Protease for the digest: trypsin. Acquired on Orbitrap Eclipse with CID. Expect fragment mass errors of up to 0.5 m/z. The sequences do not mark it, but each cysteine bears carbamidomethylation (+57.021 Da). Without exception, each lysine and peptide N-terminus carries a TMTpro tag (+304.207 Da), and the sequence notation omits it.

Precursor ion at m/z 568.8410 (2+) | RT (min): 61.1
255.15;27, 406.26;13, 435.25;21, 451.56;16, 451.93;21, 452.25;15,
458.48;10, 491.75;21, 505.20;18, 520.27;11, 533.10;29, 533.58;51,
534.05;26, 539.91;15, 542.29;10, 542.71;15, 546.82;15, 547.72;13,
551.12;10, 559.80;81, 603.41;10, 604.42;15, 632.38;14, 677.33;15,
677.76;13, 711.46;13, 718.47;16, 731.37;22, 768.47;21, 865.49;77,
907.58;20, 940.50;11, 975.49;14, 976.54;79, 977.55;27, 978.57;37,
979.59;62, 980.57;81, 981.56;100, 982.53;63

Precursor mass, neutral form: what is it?
It is 1135.667 Da, since (m/z − 1.00728) × 2 gives that value.

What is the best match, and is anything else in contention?
TVVGGFPR (prob. 99%)

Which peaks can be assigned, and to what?
255.15 y2-NH3 | 406.26 b1 | 505.20 b2 | 559.80 prec-H2O^2 | 604.42 b3 | 632.38 y6 | 718.47 b5 | 731.37 y7 | 865.49 b6

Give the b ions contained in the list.
b1, b2, b3, b5 and b6.

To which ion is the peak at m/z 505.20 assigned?
m/z 505.20: b2, the first 2 residues (TV), charge 1+.

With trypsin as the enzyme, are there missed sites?
None.